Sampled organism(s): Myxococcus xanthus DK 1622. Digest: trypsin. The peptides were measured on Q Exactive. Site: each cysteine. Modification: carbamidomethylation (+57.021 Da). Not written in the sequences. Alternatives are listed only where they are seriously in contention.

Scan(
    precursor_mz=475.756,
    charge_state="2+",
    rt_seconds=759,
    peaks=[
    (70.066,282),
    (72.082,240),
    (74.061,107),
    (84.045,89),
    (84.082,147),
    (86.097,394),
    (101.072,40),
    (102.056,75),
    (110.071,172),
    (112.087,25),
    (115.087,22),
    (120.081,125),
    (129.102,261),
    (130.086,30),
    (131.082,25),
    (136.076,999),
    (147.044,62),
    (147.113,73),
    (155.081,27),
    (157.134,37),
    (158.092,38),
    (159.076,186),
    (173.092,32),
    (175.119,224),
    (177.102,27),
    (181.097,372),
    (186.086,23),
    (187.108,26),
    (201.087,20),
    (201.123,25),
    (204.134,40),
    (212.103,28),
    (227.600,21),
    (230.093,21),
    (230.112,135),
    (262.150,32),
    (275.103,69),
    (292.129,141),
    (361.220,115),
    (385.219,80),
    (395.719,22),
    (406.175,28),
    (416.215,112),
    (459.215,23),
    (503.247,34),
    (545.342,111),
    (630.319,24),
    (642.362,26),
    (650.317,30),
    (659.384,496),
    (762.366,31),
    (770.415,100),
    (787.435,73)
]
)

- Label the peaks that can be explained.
  136.08: imm Y, 659.38: y6, 86.10: imm L/I, 72.08: imm V, 175.12: y1, 292.13: b2, 361.22: y3, 545.34: y5, 770.42: y7-NH3, 84.05: imm Q-NH3, 385.22: y7-H2O++, 787.44: y7, 275.10: b2-NH3, 101.07: imm Q, 158.09: y1-NH3, 262.15: y2, 406.18: b3, 642.36: y6-NH3, 187.11: VS internal, 112.09: imm R-NH3, 186.09: NA internal

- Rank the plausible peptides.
  YQNAIVSR - 99%

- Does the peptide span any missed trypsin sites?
  The peptide contains none.